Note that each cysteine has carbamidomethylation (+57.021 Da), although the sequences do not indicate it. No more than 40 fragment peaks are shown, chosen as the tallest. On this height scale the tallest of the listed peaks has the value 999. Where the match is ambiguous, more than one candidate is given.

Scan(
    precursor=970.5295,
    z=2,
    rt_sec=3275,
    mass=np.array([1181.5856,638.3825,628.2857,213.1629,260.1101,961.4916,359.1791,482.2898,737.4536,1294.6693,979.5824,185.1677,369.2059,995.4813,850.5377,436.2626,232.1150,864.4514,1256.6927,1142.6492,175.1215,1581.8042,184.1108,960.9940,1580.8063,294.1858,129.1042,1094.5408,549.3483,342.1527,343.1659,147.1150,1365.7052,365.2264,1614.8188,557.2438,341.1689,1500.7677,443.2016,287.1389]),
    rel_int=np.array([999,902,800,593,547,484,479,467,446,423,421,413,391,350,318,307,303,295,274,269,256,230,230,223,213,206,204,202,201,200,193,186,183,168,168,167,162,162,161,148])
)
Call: LVLNDENYELVGVLGHR
Match confidence: 99%
Lower-ranked matches: none close
PTMs: none
Molecular formula: C86H138N24O27
Calculated mass: 1939.0163 Da
Precursor mass error: +14.5 ppm
Backbone bonds with an ion: 12 of 16
From protein: 4-hydroxy-tetrahydrodipicolinate reductase (dapB, A0A291KI08)
Position in protein: 23-39
Protein's organism: Brochothrix thermosphacta
Stretches of unproven order: L1-V2, D5-E6, G12-V13, G15-H16
Fragment annotation:
175.12 → y1
185.17 → a2
213.16 → b2
343.17 → internal LND
369.21 → y3
482.29 → y4
638.38 → y6
737.45 → y7
850.54 → y8
864.45 → y15 2+
979.58 → y9
1142.65 → y10
1256.69 → y11
1500.77 → y13
1614.82 → y14
Probably co-isolated: QMVTNAISVDDTDIAAFK [z=2] - y1 147.12, b2 260.11, y2 294.19, b3 359.18, y3 365.23, y4 436.26, y5 549.35, y9 995.48, y11 1181.59, y12 1294.67, y13 1365.71, y15 1580.81

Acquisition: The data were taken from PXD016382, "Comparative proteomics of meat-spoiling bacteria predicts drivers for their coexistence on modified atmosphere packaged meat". Cleavage enzyme: trypsin. The instrument in this experiment was Q Exactive HF-X; ions were fragmented by HCD.